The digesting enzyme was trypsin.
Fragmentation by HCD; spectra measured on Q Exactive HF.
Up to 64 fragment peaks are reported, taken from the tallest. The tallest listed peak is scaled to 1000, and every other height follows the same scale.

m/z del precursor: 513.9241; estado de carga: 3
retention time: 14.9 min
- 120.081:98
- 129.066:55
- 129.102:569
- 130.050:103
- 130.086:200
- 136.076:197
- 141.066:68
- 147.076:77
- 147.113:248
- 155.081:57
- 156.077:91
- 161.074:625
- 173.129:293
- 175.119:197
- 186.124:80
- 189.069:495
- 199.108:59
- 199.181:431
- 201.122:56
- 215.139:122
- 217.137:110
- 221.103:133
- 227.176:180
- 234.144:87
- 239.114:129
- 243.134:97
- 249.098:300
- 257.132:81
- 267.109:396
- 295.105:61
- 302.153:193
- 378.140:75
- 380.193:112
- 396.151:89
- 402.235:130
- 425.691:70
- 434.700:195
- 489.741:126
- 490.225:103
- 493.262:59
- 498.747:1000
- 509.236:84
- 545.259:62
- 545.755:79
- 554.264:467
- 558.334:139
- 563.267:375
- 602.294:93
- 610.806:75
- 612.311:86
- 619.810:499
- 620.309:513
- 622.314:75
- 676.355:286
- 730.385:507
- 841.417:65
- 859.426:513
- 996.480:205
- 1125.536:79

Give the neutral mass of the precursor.
The expression (m/z − 1.00728) × 3 evaluates to 1538.750 Da.

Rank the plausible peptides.
1. GMIIEHEGDRPASK	near certain

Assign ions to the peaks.
147.113 is y1 +K; 234.144 is y2 +S; 402.235 is y4 +PA; 558.334 is y5 +R; 730.385 is y7 +GD; 859.426 is y8 +E; 996.480 is y9 +H; 498.747 is y9^2+; 1125.536 is y10 +E; 563.267 is y10^2+; 619.810 is y11^2+ +I; 676.355 is y12^2+ +I; 189.069 is b2 +GM; 302.153 is b3 +I; 129.102 is y1-H2O; 130.086 is y1-NH3; 841.417 is y8-H2O; 489.741 is y9-H2O^2+; 554.264 is y10-H2O^2+; 610.806 is y11-H2O^2+; 161.074 is a2; 199.181 is int(II-CO); 215.139 is int(IE-CO); 227.176 is int(II); 239.114 is int(EH-CO); 243.134 is int(IE); 249.098 is int(EH-H2O); 267.109 is int(EH); 378.140 is int(EHE-H2O); 380.193 is int(IEH); 396.151 is int(EHE); 509.236 is int(IEHE); 620.309 is y11^2+ isotope

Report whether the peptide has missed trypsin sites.
Zero.

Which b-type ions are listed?
b2 and b3.